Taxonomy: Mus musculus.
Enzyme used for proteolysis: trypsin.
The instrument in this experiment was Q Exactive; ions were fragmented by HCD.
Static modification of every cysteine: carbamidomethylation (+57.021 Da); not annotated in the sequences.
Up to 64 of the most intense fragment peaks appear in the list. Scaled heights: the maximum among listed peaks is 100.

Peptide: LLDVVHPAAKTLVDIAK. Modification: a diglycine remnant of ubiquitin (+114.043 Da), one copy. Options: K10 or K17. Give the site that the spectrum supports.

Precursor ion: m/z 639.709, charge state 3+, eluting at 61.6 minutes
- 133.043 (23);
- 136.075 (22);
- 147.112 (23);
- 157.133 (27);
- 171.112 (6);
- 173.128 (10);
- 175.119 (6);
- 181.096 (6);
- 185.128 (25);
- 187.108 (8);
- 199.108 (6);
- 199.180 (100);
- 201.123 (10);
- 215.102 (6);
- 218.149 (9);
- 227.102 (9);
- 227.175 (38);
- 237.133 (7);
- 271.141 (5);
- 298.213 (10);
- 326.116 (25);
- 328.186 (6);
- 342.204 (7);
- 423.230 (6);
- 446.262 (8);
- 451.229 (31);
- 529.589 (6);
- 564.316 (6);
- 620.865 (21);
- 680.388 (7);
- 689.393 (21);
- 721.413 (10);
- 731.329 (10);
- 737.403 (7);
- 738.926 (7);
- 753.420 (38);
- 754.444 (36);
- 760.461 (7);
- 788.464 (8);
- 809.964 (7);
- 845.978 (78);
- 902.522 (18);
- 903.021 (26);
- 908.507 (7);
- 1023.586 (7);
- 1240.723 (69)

The modification must be on K10, not on K17, to fit y1 at 147.112, y2 at 218.149 and y4 at 446.262. The peptide is LLDVVHPAAK(gg)TLVDIAK; the site is K10.

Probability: 99%
Peak assignments:
ion	m/z
y1	147.112
internal-IA-CO	157.133
internal-IA	185.128
internal-DV-CO	187.108
a2	199.180
y2-NH3	201.123
internal-DV	215.102
y2	218.149
b2	227.175
internal-VH	237.133
internal-LDV	328.186
b3	342.204
y4	446.262
internal-DVVH	451.229
y15 3+	564.316
y11 2+	620.865
y12-H2O 2+	680.388
y12 2+	689.393
y13 2+	738.926
y14 2+	788.464
y15 2+	845.978
y16 2+	902.522
y16 2+ isotope	903.021
y11	1240.723